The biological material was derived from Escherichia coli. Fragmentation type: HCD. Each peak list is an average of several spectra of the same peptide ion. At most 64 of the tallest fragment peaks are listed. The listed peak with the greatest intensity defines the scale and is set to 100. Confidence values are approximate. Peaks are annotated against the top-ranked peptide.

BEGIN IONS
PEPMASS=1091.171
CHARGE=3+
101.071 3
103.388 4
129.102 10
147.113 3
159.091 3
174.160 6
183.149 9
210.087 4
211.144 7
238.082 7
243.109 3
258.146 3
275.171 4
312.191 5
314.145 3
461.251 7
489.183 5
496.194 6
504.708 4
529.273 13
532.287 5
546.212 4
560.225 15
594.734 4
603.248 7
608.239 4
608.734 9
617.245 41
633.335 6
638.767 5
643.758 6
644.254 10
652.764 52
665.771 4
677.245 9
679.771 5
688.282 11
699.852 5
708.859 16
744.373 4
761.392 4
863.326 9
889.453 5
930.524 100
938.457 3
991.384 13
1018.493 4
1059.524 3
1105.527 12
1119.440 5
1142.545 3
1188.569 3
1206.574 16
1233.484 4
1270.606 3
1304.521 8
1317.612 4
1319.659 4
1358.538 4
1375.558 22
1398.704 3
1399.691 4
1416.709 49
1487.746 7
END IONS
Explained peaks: [(147.113, "y1"), (275.171, "y2"), (461.251, "y3"), (532.287, "y4"), (633.335, "y5"), (761.392, "y6"), (889.453, "y7"), (1018.493, "y8"), (1105.527, "y9"), (1206.574, "y10"), (1319.659, "y11"), (1416.709, "y12"), (708.859, "y12^2"), (1487.746, "y13"), (744.373, "y13^2"), (129.102, "y1-H2O"), (258.146, "y2-NH3"), (1188.569, "y10-H2O"), (1398.704, "y12-H2O"), (1399.691, "y12-NH3"), (699.852, "y12-H2O^2"), (312.191, "internal PLT"), (314.145, "internal QNA"), (101.071, "imm. Q"), (159.091, "imm. W")]
Match: STSAFAHGGHGM(+15.99)WQQNAAPLTSEQQTAWQK (favoured, 80%); alternatively STSAFAHGGHGMW(+15.99)QQNAAPLTSEQQTAWQK (outside chance, 5%)
The doubt is over which residue is modified.
Protein match: Signaling pathway modulator ZraP (zraP, P0AAA9)
Species: Escherichia coli